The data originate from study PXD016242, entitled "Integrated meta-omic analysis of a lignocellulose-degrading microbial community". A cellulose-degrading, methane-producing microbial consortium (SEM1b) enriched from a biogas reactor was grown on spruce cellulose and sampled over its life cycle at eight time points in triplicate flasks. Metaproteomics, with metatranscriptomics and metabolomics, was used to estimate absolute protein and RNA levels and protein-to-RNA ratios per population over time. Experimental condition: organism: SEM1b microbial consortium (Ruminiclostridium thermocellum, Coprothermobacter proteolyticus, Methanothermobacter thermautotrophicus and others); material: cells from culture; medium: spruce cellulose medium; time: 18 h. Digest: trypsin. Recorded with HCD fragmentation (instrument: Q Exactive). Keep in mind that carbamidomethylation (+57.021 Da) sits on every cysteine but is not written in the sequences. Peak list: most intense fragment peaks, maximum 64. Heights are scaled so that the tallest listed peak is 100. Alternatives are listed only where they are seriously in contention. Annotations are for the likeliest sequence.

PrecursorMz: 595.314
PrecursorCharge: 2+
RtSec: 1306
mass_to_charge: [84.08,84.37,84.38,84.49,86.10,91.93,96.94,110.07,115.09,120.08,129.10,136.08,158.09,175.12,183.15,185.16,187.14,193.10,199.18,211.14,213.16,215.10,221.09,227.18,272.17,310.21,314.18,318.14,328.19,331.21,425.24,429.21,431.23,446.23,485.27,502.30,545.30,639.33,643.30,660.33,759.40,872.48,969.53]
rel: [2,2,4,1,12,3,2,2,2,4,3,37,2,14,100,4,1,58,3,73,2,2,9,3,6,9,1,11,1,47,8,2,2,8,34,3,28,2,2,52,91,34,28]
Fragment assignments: y1 +R 175.12 | y3 +GV 331.21 | y4 +D 446.23 | y5 +V 545.30 | y6 +D 660.33 | y7 +V 759.40 | y8 +L 872.48 | y9 +P 969.53 | y9++ 485.27 | b2 +GY 221.09 | b3 +P 318.14 | b4 +L 431.23 | y1-NH3 158.09 | y3-NH3 314.18 | y4-NH3 429.21 | y6-NH3 643.30 | a2 193.10 | int(PL-CO) 183.15 | int(LV-CO) 185.16 | int(PL) 211.14 | int(LV) 213.16 | int(VD) 215.10 | int(PLV) 310.21 | int(LVD) 328.19 | int(PLVD) 425.24 | int(PLVDVD) 639.33 | imm(L/I) 86.10 | imm(Y) 136.08
Proposed peptides:
* GYPLVDVDGVR: near certain, 99%
Calculated monoisotopic mass: 1188.6139 Da
Matched intensity: 94%
Protein match: Phosphomannomutase/phosphoglucomutase (PMM /PGM) (COPRO5265_0166, B5Y6Y9)
Location: 396-406
Organism: Coprothermobacter proteolyticus
Residues the ladder does not order: G1-Y2, G9-V10